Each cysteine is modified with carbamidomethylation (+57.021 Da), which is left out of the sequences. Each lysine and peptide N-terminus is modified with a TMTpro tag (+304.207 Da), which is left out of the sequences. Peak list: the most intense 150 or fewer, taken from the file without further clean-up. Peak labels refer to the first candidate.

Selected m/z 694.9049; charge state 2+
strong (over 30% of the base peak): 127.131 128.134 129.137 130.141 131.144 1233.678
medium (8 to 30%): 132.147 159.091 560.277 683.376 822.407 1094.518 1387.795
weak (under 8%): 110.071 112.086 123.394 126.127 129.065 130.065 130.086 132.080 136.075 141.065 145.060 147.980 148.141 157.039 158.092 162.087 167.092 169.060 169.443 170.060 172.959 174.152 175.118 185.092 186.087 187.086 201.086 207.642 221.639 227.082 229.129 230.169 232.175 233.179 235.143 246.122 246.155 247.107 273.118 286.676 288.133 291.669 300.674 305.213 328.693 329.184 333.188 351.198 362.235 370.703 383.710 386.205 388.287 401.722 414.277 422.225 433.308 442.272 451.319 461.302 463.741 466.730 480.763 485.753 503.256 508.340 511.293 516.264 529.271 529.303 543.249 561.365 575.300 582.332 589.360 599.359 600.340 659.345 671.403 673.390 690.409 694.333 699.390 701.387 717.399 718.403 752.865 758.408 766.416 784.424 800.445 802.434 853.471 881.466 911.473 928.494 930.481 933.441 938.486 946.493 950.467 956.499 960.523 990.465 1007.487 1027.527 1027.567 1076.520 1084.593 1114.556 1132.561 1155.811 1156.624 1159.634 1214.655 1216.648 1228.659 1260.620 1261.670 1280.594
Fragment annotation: 451.319 y1 +K, 508.340 y2 +G, 671.403 y3 +Y, 800.445 y4 +E, 928.494 y5 +Q, 1027.567 y6 +V, 362.235 b1 +G, 461.302 b2 +V, 589.360 b3 +Q, 718.403 b4 +E, 881.466 b5 +Y, 938.486 b6 +G, 911.473 y5-17, 433.308 a2, 561.365 a3, 690.409 a4, 853.471 a5, 136.075 immonium Y, 305.213 whole tag, 126.127 tag reporter, 127.131 tag reporter, 128.134 tag reporter, 129.137 tag reporter, 130.141 tag reporter, 131.144 tag reporter, 132.147 tag reporter
Peptide matches:
  GVQEYGK (almost certain, 99%)
PTMs: only the fixed ones
Elemental formula: C50[13C]14H103N11[15N]4O18
Share of listed intensity explained: 60%
Bond coverage: 6 of 6
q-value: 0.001
Observed mass: 1387.795 Da
Order not fixed by the main ion series: none

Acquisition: Digestion protease: trypsin. Instrument = Orbitrap Exploris 480. Processing: isotope clusters collapsed and converted to charge 1; other peaks left as measured.